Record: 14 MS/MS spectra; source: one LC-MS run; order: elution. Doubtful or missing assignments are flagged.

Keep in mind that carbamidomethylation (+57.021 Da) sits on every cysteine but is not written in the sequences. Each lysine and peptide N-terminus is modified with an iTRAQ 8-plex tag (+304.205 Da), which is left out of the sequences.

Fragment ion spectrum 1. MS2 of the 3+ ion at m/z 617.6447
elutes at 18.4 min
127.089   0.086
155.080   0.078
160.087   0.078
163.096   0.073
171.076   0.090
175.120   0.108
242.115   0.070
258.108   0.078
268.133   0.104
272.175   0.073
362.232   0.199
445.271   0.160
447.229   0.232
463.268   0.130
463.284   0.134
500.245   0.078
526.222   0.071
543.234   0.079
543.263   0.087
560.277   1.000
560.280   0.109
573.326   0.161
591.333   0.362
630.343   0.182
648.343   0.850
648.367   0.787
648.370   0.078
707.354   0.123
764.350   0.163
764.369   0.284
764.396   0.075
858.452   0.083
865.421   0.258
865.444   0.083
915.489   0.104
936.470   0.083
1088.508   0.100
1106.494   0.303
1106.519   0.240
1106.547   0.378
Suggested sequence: no reliable match

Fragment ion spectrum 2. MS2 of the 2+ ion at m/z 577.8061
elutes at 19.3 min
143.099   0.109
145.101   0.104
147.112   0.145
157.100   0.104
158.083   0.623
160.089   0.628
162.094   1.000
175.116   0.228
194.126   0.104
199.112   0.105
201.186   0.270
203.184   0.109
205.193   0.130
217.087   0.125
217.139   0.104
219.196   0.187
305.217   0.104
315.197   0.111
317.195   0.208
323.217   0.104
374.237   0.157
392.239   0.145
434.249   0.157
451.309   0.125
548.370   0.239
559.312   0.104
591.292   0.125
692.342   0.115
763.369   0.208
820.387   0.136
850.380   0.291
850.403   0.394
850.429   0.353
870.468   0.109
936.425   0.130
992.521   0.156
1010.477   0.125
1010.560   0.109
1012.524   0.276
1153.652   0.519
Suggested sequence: SATGPFDR, more likely than not, 70%
Peak annotations: 175.116: y1; 392.239: b1; 591.292: y5; 692.342: y6; 763.369: y7

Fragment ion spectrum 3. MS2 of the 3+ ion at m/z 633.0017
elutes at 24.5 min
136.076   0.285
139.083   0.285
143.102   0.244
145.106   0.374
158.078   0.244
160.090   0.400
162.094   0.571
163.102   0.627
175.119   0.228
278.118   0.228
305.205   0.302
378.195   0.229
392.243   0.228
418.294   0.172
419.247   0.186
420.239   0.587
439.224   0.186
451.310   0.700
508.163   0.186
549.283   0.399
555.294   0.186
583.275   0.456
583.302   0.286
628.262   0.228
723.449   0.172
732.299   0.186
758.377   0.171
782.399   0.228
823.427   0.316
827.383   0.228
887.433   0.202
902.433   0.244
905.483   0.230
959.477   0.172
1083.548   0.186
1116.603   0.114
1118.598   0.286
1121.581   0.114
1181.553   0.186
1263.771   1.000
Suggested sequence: no reliable match

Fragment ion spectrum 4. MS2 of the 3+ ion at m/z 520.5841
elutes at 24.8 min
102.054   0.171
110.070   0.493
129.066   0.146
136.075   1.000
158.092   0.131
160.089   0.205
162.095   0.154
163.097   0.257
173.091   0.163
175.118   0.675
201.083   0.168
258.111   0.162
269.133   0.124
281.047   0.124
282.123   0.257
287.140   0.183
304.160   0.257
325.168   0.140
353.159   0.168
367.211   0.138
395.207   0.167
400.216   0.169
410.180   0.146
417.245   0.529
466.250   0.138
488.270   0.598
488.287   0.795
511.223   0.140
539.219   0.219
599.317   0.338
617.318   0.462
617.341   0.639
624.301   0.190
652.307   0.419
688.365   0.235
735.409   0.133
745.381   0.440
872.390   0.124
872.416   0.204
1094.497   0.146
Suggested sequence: no reliable match

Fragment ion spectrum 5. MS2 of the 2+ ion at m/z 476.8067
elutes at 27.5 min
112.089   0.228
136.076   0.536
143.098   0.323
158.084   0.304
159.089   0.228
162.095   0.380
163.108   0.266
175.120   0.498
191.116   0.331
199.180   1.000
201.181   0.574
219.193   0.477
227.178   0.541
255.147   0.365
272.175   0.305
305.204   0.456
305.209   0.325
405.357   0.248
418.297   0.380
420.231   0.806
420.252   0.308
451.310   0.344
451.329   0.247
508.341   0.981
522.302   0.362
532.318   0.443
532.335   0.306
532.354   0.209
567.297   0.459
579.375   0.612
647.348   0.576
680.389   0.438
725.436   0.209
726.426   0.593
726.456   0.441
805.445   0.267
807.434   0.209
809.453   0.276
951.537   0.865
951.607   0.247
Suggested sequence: no peptide assigned

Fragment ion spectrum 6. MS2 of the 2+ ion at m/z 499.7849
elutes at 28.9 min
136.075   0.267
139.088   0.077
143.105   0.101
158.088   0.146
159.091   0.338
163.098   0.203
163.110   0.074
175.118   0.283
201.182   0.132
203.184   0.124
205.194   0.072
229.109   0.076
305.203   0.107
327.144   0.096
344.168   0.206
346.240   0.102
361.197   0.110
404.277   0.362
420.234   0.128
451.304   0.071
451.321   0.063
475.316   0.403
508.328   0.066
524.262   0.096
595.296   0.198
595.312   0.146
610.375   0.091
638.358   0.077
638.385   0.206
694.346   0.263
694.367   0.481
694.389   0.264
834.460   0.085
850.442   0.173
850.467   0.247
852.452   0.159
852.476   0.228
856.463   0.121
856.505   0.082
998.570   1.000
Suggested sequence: not identified

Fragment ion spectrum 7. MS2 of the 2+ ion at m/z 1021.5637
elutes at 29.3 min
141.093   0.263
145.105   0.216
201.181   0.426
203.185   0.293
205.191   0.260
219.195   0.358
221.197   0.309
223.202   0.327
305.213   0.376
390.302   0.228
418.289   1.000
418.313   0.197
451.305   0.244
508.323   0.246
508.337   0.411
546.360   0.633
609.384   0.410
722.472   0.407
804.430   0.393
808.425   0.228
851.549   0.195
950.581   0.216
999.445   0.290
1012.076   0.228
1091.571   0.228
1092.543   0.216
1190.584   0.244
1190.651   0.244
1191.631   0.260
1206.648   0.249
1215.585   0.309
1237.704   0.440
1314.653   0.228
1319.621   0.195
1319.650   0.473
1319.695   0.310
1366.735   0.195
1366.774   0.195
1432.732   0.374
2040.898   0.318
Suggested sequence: unknown

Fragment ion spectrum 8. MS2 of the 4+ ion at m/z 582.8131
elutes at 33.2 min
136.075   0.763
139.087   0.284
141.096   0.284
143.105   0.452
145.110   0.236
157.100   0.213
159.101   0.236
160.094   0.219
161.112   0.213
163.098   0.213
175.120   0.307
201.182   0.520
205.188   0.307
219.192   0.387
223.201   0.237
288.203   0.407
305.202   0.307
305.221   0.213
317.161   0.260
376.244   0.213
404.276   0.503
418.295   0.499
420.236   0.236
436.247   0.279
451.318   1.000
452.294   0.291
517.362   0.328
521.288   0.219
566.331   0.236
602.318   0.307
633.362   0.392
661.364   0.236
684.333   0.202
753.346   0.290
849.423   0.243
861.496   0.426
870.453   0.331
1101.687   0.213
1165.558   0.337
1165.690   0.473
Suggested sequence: unassigned

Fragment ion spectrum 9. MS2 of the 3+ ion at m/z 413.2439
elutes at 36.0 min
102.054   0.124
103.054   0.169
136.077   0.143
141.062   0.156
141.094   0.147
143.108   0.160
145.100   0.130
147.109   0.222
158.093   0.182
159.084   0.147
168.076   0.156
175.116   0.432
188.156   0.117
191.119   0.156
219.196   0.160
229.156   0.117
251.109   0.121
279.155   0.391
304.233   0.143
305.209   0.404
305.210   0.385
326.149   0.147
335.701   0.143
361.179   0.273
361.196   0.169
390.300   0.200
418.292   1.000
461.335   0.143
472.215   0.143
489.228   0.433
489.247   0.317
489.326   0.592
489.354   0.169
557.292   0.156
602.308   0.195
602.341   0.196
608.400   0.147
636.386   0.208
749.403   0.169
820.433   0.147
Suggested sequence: IAFLQGER, more likely than not, 75%
Peak annotations: 102.054: immonium E; 158.093: y1-NH3; 175.116: y1; 305.209: cleaved tag; 361.179: y3; 390.300: a1; 418.292: b1; 461.335: a2; 472.215: y4-NH3; 489.247: y4; 489.326: b2; 602.308: y5; 608.400: a3; 636.386: b3; 749.403: y6; 820.433: y7

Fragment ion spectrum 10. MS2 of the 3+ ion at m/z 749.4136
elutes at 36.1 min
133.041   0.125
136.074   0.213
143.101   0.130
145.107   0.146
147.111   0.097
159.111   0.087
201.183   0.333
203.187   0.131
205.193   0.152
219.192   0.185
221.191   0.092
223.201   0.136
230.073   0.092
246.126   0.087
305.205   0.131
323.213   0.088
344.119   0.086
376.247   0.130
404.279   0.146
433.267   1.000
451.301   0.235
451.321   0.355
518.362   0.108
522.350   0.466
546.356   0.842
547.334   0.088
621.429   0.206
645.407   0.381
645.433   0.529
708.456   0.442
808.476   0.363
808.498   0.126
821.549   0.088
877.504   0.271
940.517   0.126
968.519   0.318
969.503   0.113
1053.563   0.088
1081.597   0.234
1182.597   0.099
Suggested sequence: none found

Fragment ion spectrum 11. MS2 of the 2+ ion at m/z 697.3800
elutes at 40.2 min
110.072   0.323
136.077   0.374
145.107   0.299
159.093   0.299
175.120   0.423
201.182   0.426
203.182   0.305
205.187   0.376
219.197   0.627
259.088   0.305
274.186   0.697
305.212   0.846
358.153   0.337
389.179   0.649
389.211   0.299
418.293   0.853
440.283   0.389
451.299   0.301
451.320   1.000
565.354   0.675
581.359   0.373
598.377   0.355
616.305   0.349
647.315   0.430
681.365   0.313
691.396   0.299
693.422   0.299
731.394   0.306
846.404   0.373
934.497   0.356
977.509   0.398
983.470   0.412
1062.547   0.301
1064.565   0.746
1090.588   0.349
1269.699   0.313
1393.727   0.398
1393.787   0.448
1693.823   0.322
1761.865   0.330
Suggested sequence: unassigned

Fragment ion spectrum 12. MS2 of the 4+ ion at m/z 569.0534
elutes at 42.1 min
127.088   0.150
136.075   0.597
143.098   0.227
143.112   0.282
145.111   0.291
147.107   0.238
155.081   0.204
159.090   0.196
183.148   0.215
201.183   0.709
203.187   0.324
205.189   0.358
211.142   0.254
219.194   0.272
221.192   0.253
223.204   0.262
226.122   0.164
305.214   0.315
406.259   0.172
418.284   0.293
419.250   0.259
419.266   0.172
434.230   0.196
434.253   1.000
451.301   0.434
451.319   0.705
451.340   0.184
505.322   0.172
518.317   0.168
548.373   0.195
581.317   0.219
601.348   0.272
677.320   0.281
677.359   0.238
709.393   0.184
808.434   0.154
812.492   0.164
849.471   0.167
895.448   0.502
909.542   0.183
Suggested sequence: none found

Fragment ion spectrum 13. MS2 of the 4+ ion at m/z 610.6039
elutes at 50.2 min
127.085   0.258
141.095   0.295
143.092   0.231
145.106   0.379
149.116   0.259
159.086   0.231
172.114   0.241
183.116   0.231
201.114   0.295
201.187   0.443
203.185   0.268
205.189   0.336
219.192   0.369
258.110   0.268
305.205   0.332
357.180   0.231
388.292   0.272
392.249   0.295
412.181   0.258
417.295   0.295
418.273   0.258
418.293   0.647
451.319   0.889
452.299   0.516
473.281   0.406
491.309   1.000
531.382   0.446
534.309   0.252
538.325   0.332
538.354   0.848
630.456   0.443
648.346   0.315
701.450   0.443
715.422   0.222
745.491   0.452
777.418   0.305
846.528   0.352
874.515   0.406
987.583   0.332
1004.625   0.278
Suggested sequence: no peptide assigned

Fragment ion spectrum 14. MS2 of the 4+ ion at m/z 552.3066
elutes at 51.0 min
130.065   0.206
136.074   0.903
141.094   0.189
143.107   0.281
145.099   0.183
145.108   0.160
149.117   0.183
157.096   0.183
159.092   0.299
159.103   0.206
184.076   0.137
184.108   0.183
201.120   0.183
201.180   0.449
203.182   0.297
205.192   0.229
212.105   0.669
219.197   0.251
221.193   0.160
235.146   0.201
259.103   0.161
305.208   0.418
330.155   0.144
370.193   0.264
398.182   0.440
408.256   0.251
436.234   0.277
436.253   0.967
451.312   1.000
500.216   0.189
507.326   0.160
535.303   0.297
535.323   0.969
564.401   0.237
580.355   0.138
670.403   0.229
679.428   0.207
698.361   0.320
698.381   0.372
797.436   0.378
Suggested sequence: MVYVPNWFSVDLK, more likely than not, 80%
Peak annotations: 136.074: immonium Y; 159.092: immonium W; 184.108: int(PN-CO); 212.105: int(PN); 398.182: int(PNW); 408.256: a1; 436.253: b1; 451.312: y1; 507.326: a2; 535.323: b2; 564.401: y2; 679.428: y3; 698.381: b3

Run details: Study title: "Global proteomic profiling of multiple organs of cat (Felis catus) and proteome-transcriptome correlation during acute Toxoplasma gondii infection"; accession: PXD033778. The origin of the sample is Felis catus. The sample: time: 7 days post-infection. Protease: trypsin. Recorded on TripleTOF 5600.